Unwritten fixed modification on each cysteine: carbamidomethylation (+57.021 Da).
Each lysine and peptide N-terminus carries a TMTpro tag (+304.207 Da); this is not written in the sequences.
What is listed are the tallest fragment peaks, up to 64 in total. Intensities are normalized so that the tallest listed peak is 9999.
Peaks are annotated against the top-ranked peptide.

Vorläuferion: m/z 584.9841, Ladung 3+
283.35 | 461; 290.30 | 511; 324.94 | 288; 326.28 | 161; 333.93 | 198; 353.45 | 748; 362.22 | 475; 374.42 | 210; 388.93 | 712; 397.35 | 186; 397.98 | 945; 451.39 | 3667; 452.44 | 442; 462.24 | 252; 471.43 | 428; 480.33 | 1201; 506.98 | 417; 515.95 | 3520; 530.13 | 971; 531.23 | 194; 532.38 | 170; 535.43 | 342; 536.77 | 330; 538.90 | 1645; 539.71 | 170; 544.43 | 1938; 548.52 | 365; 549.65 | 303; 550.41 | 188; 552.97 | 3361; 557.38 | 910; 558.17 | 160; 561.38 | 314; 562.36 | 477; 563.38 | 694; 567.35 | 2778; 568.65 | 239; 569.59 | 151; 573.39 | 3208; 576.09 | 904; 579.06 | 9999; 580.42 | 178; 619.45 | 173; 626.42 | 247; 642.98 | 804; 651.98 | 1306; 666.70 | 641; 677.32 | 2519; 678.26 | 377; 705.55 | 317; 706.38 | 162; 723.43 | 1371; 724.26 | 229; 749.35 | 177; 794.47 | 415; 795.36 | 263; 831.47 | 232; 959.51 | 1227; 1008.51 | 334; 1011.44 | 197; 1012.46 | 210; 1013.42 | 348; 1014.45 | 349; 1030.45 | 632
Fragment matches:
ion	m/z
y2²⁺	290.30
y4²⁺	362.22
y5²⁺	397.98
y1	451.39
y1 M+1	452.44
b6²⁺	480.33
b7²⁺	515.95
y8²⁺	538.90
b8²⁺	544.43
y2-H2O	561.38
y2-NH3	562.36
b10-H2O²⁺	642.98
b10²⁺ or y10-H2O²⁺	651.98
b3	677.32
b3 M+1	678.26
y4	723.43
y4 M+1	724.26
y5	794.47
y5 M+1	795.36
b5	831.47
b6	959.51
b7-H2O	1012.46
b7	1030.45
Leading candidate: QDEPGQAGSQK
Match confidence: 99%
From protein: AT-rich interactive domain-containing protein 2 (ARID2, Q68CP9)
Neutral mass: 1751.930 Da

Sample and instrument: Taxon: Homo sapiens. Sample details: material: cultured cells; health: pancreatic ductal adenocarcinoma (KRAS mutant); extract: total peptides (global proteome); multiplexed conditions: SCH772984 1 uM vs vehicle (DMSO), 1 h and 24 h; fraction: 8. Digestion: trypsin. MS2 spectra: CID, acquired on Orbitrap Fusion Lumos. Fragment masses are of low resolution, good to about 0.5 m/z.